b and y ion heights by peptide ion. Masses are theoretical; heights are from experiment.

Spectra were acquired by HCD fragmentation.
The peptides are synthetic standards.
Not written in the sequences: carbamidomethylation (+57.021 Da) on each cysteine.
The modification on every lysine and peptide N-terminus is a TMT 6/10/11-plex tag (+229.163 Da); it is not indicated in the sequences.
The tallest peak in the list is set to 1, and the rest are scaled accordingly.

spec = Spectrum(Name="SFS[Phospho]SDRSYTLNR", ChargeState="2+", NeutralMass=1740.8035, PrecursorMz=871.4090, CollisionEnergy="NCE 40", msms=[(175.12,1.000,"y1"),(289.16,0.120,"y2"),(317.20,0.750,"b1"),(402.25,0.110,"y3"),(455.25,0.210,"y7^2"),(464.27,0.430,"b2"),(503.29,0.140,"y4"),(512.76,0.040,"y8^2"),(556.28,0.090,"y9^2"),(666.36,0.140,"y5"),(753.39,0.640,"y6"),(909.49,0.170,"y7")])

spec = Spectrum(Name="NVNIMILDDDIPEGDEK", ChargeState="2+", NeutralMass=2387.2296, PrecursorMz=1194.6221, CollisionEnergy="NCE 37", msms=[(344.21,0.720,"b1"),(376.28,0.360,"y1"),(443.28,0.370,"b2"),(505.32,0.520,"y2"),(557.32,1.000,"b3"),(620.35,0.070,"y3"),(670.41,0.570,"b4"),(677.37,0.260,"y4"),(801.45,0.560,"b5"),(806.41,0.040,"y5"),(903.46,0.800,"y6"),(914.53,0.210,"b6"),(1016.55,0.170,"y7"),(1027.62,0.060,"b7"),(1131.57,0.070,"y8"),(1142.64,0.070,"b8"),(1246.60,0.050,"y9"),(1257.67,0.040,"b9"),(1361.63,0.040,"y10"),(1372.70,0.160,"b10"),(1474.71,0.030,"y11"),(1485.78,0.020,"b11"),(1587.80,0.010,"y12"),(1718.84,0.010,"y13")])

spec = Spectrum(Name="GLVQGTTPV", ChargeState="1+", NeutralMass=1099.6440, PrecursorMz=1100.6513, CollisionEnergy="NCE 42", msms=[(215.14,0.140,"y2"),(287.19,0.730,"b1"),(316.19,0.010,"y3"),(400.28,1.000,"b2"),(499.34,0.400,"b3"),(627.40,0.210,"b4"),(684.42,0.150,"b5"),(785.47,0.040,"b6")])

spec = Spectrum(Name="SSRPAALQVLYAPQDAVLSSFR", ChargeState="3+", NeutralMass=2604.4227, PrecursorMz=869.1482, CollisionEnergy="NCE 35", msms=[(175.12,0.100,"y1"),(280.67,0.020,"b3^2"),(317.20,0.020,"b1"),(322.19,0.020,"y2"),(400.23,0.030,"b6^2"),(409.22,0.030,"y3"),(456.78,0.050,"b7^2"),(496.25,0.090,"y4"),(520.81,0.750,"b8^2"),(560.29,0.150,"y10^2"),(570.34,0.780,"b9^2"),(595.81,0.010,"y11^2"),(609.34,0.120,"y5"),(626.88,1.000,"b10^2"),(708.40,0.650,"y6"),(728.43,0.010,"b5"),(743.93,0.420,"b12^2"),(779.44,0.450,"y7"),(799.46,0.020,"b6"),(856.49,0.020,"b14^2"),(894.47,0.220,"y8"),(912.55,0.050,"b7"),(914.00,0.080,"b15^2"),(949.52,0.050,"b16^2"),(999.05,0.020,"b17^2"),(1022.53,0.150,"y9"),(1023.55,0.090,"y19^2"),(1040.60,0.150,"b8"),(1119.58,0.940,"y10"),(1139.67,0.130,"b9"),(1190.62,0.320,"y11"),(1216.16,0.020,"b21^2"),(1252.76,0.140,"b10"),(1353.68,0.280,"y12"),(1415.82,0.070,"b11"),(1466.76,0.130,"y13"),(1486.86,0.110,"b12"),(1565.83,0.040,"y14"),(1693.89,0.010,"y15")])

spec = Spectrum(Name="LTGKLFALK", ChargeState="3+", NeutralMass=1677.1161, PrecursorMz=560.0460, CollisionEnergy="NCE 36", msms=[(343.25,0.380,"b1"),(376.28,0.430,"y1"),(429.79,0.300,"b4^2"),(444.30,0.150,"b2"),(486.34,0.380,"b5^2"),(489.36,0.340,"y2"),(501.32,0.050,"b3"),(559.87,0.610,"b6^2"),(589.41,0.070,"y6^2"),(595.39,0.560,"b7^2"),(617.92,0.350,"y7^2"),(651.93,0.390,"b8^2"),(668.44,1.000,"y8^2"),(707.47,0.430,"y4"),(820.55,0.250,"y5"),(858.58,0.030,"b4"),(971.67,0.030,"b5"),(1118.73,0.050,"b6"),(1189.77,0.050,"b7"),(1302.85,0.030,"b8")])

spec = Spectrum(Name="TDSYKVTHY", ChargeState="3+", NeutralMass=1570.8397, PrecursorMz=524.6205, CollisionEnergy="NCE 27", msms=[(182.08,0.030,"y1"),(319.14,0.200,"y2"),(420.19,0.070,"y3"),(446.24,0.070,"b2"),(519.26,0.030,"y4"),(527.30,0.320,"b5^2"),(533.28,0.030,"b3"),(563.81,0.060,"y7^2"),(576.84,0.390,"b6^2"),(627.36,1.000,"b7^2"),(695.89,0.120,"b8^2")])

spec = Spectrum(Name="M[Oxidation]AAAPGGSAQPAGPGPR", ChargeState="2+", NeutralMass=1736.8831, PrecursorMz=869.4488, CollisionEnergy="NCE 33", msms=[(272.17,0.020,"y2"),(377.21,0.250,"b1"),(426.25,0.070,"y4"),(448.24,0.160,"b2"),(483.27,0.080,"y5"),(519.28,0.350,"b3"),(574.79,0.040,"y13^2"),(590.32,0.610,"b4"),(651.36,0.150,"y7"),(744.39,0.020,"b6"),(779.42,0.040,"y8"),(801.41,0.020,"b7"),(850.45,0.070,"y9"),(888.44,0.020,"b8"),(937.48,0.020,"y10"),(959.48,0.030,"b9"),(994.51,0.040,"y11"),(1051.53,0.060,"y12"),(1087.54,0.080,"b10"),(1148.58,1.000,"y13"),(1219.62,0.240,"y14"),(1255.63,0.020,"b12"),(1290.65,0.130,"y15"),(1312.65,0.020,"b13"),(1361.69,0.140,"y16")])

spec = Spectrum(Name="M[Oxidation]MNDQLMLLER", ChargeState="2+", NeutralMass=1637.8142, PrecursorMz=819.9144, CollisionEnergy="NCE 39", msms=[(175.12,1.000,"y1"),(304.16,0.130,"y2"),(377.21,0.030,"b1"),(417.25,0.130,"y3"),(508.25,0.040,"b2"),(530.33,0.140,"y4"),(622.29,0.040,"b3"),(661.37,0.130,"y5"),(737.32,0.070,"b4"),(774.45,0.140,"y6"),(865.37,0.150,"b5"),(902.51,0.730,"y7"),(978.46,0.130,"b6"),(1017.54,0.100,"y8"),(1109.50,0.080,"b7"),(1131.58,0.180,"y9"),(1262.62,0.040,"y10")])

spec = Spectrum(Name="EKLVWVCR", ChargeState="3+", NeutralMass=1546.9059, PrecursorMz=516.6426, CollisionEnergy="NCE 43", msms=[(175.12,0.620,"y1"),(335.15,0.120,"y2"),(358.74,0.310,"b2^2"),(359.21,0.160,"b1"),(415.28,0.670,"b3^2"),(434.22,0.120,"y3"),(464.82,1.000,"b4^2"),(557.85,0.310,"b5^2"),(595.36,0.090,"y7^2"),(607.39,0.060,"b6^2"),(620.30,0.200,"y4"),(716.47,0.030,"b2"),(719.37,0.100,"y5"),(829.55,0.030,"b3"),(832.45,0.080,"y6"),(928.62,0.040,"b4")])

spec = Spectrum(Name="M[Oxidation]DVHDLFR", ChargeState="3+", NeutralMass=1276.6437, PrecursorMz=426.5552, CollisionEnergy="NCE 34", msms=[(175.12,0.200,"y1"),(322.19,0.100,"y2"),(344.18,0.770,"y5^2"),(364.68,0.030,"b4^2"),(377.21,0.040,"b1"),(393.72,0.190,"y6^2"),(422.20,0.070,"b5^2"),(435.27,0.450,"y3"),(451.23,0.030,"y7^2"),(478.74,0.020,"b6^2"),(492.23,0.320,"b2"),(550.30,1.000,"y4"),(591.30,0.110,"b3"),(687.36,0.190,"y5"),(901.45,0.010,"y7")])